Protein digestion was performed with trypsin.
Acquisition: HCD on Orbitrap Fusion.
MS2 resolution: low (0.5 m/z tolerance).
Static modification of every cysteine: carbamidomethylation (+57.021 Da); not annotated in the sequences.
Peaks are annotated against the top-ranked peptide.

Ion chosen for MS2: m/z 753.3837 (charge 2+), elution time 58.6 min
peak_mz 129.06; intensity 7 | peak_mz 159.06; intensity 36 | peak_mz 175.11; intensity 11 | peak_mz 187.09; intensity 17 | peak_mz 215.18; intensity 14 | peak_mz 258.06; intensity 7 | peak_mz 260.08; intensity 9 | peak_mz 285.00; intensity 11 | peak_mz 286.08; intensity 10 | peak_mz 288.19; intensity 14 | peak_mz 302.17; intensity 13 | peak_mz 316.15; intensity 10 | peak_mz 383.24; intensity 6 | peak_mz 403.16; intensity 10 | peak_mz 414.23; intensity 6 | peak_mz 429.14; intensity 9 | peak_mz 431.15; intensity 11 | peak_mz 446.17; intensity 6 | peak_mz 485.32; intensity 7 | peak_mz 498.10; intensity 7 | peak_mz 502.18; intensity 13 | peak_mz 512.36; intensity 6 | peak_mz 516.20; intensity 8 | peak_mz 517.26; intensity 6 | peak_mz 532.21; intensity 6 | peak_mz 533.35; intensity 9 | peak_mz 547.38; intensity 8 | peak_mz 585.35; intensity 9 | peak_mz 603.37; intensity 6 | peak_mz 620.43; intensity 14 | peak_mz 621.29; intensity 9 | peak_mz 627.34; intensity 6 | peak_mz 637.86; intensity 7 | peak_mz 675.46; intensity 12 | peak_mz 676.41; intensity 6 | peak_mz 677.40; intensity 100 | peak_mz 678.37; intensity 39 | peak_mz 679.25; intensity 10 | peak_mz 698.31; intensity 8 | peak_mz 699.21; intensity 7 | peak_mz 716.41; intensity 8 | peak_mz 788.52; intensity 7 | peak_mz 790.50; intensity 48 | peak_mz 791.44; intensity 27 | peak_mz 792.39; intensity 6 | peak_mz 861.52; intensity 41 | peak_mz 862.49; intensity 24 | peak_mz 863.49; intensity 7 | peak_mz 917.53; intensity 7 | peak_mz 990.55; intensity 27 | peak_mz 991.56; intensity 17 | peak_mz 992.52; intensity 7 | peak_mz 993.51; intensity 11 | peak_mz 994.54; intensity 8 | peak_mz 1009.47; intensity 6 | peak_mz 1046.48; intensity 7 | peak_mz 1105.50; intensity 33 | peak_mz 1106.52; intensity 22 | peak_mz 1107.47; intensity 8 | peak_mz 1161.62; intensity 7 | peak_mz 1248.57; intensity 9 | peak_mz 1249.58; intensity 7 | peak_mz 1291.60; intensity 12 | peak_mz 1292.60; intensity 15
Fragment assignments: 159.06: imm(W) | 175.11: y1 | 187.09: a2 | 215.18: b2 | 288.19: y2 | 383.24: b3-H2O | 431.15: y9 2+ | 446.17: y4 | 516.20: b4 | 533.35: y5 | 603.37: y6-NH3 | 620.43: y6 | 627.34: b5-H2O | 677.40: y7 | 678.37: y7 M+1 | 698.31: b6-H2O | 716.41: b6 | 790.50: y8 | 791.44: y8 M+1 | 861.52: y9 | 862.49: y9 M+1 | 990.55: y10 | 991.56: y10 M+1 | 1105.50: y11 | 1106.52: y11 M+1 | 1291.60: y12
Call: LTWDEAIGSSGTIR [firm, 99%]
Modifications: none; Molecular formula: C65H104N18O23; Precursor error: +0.4 ppm; Share of listed intensity explained: 64%; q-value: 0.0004